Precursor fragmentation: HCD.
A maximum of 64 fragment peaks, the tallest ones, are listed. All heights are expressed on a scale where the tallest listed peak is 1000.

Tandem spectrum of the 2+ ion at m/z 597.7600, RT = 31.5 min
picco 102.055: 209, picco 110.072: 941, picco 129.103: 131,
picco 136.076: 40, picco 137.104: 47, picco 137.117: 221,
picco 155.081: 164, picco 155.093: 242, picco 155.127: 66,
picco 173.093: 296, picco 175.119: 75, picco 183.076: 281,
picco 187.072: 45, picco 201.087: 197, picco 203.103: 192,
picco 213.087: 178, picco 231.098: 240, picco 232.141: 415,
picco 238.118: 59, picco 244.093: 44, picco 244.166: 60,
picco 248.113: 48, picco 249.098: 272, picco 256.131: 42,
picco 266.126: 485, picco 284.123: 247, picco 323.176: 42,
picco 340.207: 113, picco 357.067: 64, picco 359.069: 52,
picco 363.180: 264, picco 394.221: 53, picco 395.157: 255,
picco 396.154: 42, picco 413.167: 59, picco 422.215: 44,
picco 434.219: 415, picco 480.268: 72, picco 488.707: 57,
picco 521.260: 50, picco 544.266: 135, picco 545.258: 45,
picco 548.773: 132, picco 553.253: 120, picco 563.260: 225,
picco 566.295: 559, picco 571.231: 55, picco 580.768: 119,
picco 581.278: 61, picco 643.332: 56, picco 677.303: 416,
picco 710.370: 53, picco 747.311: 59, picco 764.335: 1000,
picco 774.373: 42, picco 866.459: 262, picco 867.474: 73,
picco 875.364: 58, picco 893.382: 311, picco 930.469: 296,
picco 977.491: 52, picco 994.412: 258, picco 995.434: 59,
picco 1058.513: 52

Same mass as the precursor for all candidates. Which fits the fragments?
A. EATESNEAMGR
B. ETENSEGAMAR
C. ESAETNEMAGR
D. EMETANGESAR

A. b and y ions with a match: 10 for A, 2 for B, 5 for C and 1 for D.

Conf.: 99%
Labelled peaks:
175.119: y1
232.141: y2
363.180: y3
434.219: y4
563.260: y5
677.303: y6
764.335: y7
893.382: y8
994.412: y9
201.087: b2
545.258: y5-H2O
747.311: y7-NH3
875.364: y8-H2O
488.707: y9-H2O 2+
183.076: b2-H2O
284.123: b3-H2O
413.167: b4-H2O
102.055: a1
173.093: a2
203.103: TE-CO internal
213.087: TE-H2O internal
231.098: TE internal
244.093: NE internal